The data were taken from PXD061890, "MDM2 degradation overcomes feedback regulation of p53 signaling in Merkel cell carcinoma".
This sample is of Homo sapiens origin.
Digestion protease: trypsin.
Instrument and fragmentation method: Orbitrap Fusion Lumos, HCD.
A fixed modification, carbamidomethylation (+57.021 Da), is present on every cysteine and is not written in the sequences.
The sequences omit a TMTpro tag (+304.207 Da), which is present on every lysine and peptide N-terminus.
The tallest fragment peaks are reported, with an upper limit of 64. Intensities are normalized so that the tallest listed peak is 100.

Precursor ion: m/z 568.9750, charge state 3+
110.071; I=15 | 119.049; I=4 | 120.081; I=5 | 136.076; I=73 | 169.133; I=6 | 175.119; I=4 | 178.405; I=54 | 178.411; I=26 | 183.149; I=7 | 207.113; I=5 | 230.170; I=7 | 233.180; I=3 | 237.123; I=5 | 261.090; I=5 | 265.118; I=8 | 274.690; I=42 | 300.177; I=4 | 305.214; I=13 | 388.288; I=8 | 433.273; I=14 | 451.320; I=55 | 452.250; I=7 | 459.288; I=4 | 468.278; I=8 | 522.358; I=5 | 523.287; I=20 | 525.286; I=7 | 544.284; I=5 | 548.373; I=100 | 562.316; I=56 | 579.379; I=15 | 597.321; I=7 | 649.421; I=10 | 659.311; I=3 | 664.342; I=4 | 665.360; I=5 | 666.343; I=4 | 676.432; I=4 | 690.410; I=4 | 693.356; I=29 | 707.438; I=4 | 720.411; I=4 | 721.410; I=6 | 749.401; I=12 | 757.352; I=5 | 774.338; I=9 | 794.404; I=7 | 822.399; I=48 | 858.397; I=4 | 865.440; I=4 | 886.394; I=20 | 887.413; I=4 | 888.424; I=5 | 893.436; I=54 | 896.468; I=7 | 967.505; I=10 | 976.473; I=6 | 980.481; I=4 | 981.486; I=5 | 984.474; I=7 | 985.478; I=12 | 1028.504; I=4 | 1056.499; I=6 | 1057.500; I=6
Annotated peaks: 136.076 [Y immonium] | 237.123 [internal YT-CO] | 261.090 [internal EM] | 265.118 [internal YT] | 274.690 [y2 2+] | 305.214 [tag ion] | 433.273 [b1] | 451.320 [y1] | 548.373 [y2] | 562.316 [b2] | 649.421 [y3] | 665.360 [a3] | 693.356 [b3] | 794.404 [a4] | 822.399 [b4] | 865.440 [a5] | 893.436 [b5] | 1028.504 [a6] | 1056.499 [b6] | 1057.500 [b6 M+1]
Sequences that fit:
1) QEMEAYTPK | very strong
Mods: only the fixed ones; Chemical formula: C63[13C]14H123N13[15N]4O23S; Precursor error: -1.0 ppm; Bond coverage: 8 of 8; Organism: Homo sapiens; Order not shown by the fragments: none